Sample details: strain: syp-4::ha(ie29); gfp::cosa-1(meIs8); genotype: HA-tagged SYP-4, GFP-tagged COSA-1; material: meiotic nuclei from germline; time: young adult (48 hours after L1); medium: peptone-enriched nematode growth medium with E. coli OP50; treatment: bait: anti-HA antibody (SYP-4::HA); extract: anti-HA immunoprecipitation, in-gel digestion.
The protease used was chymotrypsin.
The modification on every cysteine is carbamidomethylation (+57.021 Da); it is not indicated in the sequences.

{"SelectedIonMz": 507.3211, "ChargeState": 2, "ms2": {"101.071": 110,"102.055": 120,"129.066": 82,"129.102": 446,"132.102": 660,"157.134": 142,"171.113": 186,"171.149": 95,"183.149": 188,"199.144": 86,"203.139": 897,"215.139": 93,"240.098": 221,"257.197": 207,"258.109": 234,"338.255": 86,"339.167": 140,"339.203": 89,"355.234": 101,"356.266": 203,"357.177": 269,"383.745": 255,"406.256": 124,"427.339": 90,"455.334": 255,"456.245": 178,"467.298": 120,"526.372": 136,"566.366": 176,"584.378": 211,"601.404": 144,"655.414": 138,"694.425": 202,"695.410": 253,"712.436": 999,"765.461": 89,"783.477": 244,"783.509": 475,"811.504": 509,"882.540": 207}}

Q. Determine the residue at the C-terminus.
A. Leucine or isoleucine, L/I.

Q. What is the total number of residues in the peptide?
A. 9 residues.

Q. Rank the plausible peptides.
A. KKVVEQVAL, probability 99%

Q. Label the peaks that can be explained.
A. 712.436 -> b6 | 203.139 -> y2 | 132.102 -> y1 | 811.504 -> b7 | 783.509 -> a7 | 357.177 -> internal VEQ | 455.334 -> b4 | 695.410 -> b6-NH3 | 258.109 -> internal EQ | 240.098 -> internal EQ-H2O | 584.378 -> b5 | 882.540 -> b8 | 257.197 -> b2 | 356.266 -> b3 | 694.425 -> b6-H2O | 171.113 -> internal VA | 456.245 -> internal VVEQ | 566.366 -> b5-H2O | 339.167 -> internal VEQ-H2O | 406.256 -> b7^2 | 102.055 -> imm E | 101.071 -> imm Q | 171.149 -> internal VV-CO | 427.339 -> a4 | 338.255 -> b3-H2O | 199.144 -> internal VV

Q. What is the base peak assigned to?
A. The ion b6 gives the peak at m/z 712.436; it corresponds to the first 6 residues (KKVVEQ), charge 1+.

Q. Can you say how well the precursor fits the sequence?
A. Theoretical m/z = 507.3213, thus error = -0.4 ppm.